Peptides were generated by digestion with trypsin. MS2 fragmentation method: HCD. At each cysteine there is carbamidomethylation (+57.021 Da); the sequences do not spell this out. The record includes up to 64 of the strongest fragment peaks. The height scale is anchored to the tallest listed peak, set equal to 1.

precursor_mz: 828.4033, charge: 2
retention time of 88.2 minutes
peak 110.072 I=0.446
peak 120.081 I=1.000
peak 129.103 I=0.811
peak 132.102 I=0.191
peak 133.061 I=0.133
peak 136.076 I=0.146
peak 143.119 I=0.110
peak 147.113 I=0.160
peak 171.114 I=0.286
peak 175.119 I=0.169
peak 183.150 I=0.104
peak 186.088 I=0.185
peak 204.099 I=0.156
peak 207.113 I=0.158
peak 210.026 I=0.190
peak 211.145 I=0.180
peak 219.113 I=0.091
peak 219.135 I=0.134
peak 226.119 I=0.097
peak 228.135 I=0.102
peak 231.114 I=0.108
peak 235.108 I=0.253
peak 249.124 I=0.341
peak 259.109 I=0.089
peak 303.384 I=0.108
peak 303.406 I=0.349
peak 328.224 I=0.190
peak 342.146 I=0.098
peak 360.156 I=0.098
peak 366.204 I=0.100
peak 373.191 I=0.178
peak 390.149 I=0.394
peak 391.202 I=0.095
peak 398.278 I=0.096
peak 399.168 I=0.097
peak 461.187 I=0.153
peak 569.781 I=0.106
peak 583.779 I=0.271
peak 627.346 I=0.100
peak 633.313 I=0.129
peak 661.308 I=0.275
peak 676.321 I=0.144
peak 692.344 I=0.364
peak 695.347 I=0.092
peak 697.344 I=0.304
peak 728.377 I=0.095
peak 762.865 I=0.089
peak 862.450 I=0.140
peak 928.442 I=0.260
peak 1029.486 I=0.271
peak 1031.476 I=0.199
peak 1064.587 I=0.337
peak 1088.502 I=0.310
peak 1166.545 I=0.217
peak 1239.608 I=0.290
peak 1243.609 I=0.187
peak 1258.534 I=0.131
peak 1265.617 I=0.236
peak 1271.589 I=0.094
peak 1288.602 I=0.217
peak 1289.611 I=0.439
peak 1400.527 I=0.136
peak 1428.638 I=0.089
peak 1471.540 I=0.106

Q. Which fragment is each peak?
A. y1 (132.10) | y3 (391.20) | y6 (728.38) | y12 (1258.53) | y14 (1428.64) | b4 (398.28) | b7 (627.35) | b10 (928.44) | b11 (1029.49) | b12 (1166.55) | b12(2+) (583.78) | b13 (1265.62) | b13(2+) (633.31) | b14(2+) (697.34) | b15(2+) (762.87) | y3-18 (373.19) | b2-17 (211.15) | internal GLG (228.14) | imm(H) (110.07)

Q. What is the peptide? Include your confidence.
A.
1) KVGLGGDGEDTHVQML, probability 90%

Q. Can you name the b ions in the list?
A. b4, b7, b10, b11, b12, b13, b14 and b15.

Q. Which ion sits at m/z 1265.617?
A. mz=1265.617; ion=b13; description=the first 13 residues (KVGLGGDGEDTHV), charge 1+

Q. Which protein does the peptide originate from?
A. Succinate--CoA ligase [ADP-forming] subunit beta, mitochondrial (ScsbetaA, Q95U38), residues 210 to 225 (other genes whose proteins hold it: 1).